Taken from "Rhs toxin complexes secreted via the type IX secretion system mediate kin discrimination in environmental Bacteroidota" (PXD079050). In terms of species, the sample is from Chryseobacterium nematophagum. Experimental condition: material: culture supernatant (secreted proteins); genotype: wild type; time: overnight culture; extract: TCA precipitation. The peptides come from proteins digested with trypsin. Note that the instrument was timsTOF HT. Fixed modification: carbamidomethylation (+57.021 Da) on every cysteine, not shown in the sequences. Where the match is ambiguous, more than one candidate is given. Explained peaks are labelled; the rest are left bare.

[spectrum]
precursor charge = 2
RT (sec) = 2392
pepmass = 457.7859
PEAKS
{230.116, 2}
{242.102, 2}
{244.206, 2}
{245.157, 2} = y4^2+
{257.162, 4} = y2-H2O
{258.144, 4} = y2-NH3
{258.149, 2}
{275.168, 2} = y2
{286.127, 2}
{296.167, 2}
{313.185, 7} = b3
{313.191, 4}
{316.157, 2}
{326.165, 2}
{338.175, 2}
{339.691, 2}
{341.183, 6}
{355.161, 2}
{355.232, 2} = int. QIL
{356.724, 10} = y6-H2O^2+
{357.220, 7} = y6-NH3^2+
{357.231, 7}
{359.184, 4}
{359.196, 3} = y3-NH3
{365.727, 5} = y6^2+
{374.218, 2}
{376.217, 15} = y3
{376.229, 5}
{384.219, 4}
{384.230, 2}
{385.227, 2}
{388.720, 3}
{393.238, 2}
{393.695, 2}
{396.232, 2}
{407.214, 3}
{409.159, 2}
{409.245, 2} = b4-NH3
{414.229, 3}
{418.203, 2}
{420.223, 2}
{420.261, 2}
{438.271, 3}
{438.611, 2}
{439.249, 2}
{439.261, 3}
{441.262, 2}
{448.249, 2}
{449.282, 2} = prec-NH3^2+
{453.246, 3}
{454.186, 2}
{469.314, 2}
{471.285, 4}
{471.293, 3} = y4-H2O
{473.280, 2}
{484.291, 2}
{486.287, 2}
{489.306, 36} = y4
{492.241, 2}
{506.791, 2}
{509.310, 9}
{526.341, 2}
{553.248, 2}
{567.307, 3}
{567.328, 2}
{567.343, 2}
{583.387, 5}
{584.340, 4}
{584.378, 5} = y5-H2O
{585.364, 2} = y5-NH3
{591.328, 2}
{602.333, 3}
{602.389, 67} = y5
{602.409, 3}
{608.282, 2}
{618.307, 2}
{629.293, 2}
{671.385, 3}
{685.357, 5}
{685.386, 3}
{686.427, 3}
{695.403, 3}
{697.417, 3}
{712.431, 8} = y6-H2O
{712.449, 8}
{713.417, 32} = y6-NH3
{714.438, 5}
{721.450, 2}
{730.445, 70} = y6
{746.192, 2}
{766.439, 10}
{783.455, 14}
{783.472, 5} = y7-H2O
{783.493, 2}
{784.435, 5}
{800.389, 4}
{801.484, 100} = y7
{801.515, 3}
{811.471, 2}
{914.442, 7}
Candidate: IAQILTQK (0.99)
Precursor mass error: -2.6 ppm; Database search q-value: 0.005; Protein: Alpha/beta hydrolase (D1632_03905, A0A3M7LG72); Taxon: Chryseobacterium nematophagum; Peptide ends: one end was not made by the enzyme; Order taken from the database: Q7-K8